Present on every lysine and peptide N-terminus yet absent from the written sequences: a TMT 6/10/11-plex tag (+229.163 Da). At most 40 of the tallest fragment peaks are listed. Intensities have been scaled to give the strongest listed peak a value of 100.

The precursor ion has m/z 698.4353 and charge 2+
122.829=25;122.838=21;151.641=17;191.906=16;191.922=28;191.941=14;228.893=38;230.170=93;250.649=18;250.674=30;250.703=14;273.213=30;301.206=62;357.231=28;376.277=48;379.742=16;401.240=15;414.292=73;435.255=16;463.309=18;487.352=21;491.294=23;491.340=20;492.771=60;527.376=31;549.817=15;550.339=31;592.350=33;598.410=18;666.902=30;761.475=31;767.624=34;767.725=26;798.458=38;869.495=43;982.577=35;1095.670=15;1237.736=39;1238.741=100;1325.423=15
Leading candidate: AILATFSSK
Probability: 99%
PTMs: only the fixed ones
Formula: C59[13C]8H112N12[15N]2O17
Monoisotopic mass: 1394.8539 Da
Residues the ladder does not order: T5-F6
Ions assigned: whole tag (230.170) | b2 (414.292) | b1 (301.206) | y1 (376.277) | y6 (869.495) | y5 (798.458) | y7 (982.577) | y3 (550.339) | b3 (527.376) | a1 (273.213) | b4 (598.410) | y2 (463.309) | y6^2+ (435.255) | y8 (1095.670)

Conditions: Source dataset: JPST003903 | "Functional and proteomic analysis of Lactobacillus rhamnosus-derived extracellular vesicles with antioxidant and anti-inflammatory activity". Species sampled: Lacticaseibacillus rhamnosus. Recorded for this sample: strain: BS-Pro-8 (KCTC 15876BP); material: bacterial vesicles (extracellular vesicles and cell-derived vesicles, pooled); method: TMT 6-plex, nano-LC C18, Orbitrap Exploris 480; tmt channels: extracellular vesicles and cell-derived vesicles. Digestion: trypsin. The fragments were produced by HCD.